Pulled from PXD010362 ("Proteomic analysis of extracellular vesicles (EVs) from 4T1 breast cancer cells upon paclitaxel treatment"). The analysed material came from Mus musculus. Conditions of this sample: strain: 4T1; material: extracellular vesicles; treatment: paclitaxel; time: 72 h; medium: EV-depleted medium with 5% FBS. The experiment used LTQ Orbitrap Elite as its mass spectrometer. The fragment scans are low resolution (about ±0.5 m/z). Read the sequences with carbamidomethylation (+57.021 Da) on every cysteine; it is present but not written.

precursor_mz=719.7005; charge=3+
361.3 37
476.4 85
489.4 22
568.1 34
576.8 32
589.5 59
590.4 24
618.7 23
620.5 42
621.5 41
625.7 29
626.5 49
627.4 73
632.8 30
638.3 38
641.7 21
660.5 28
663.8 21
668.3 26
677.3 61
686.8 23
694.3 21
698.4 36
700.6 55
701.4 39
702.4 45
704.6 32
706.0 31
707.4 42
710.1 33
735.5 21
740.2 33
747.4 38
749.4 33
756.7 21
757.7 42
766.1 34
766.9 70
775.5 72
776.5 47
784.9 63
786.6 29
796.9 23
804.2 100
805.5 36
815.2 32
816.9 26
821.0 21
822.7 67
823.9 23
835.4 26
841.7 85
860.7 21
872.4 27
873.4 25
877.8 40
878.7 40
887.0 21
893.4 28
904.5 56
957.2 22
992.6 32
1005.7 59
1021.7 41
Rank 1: unassigned
Precursor neutral mass: 2156.080 Da